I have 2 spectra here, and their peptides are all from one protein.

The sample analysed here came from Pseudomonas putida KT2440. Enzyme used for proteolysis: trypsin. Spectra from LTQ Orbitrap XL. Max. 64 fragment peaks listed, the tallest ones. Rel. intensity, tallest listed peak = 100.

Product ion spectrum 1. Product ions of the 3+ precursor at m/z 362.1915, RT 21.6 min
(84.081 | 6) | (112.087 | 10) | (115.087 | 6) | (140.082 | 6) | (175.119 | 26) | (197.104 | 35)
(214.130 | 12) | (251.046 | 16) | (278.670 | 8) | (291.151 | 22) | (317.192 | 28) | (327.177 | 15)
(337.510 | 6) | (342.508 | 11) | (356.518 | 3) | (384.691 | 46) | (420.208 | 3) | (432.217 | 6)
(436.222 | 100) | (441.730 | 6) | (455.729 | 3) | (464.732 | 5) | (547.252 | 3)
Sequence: GRPARDDAAR (firm)
Assignments:
112.087 → R-NH3 immonium
175.119 → y1
197.104 → b2-NH3
214.130 → b2
291.151 → y8+++
317.192 → y3
327.177 → b6++
356.518 → precursor-NH3+++
384.691 → b7++
420.208 → b8++
432.217 → y4
436.222 → y8++
455.729 → b9++
547.252 → y5

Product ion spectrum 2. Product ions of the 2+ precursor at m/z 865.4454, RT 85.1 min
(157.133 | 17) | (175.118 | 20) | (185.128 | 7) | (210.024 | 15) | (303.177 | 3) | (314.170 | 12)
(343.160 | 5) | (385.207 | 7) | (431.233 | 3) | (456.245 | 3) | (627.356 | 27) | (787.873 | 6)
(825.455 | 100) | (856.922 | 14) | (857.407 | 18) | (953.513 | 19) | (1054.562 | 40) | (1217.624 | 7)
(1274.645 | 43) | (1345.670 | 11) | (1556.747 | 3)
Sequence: AIEAAGYTQPTPVQQR (firm)
Assignments:
157.133 → a2
175.118 → y1
185.128 → b2
303.177 → y2
314.170 → b3
385.207 → b4
431.233 → y3
456.245 → b5
627.356 → y5
825.455 → y7
953.513 → y8
1054.562 → y9
1217.624 → y10
1274.645 → y11
1345.670 → y12

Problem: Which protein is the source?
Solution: ATP-dependent RNA helicase RhlE (rhlE, Q88D48).

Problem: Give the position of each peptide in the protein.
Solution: AIEAAGYTQPTPVQQR (15-30), GRPARDDAAR (565-574).

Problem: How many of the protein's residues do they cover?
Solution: The peptides include 26 of the 626 residues of the protein (4%).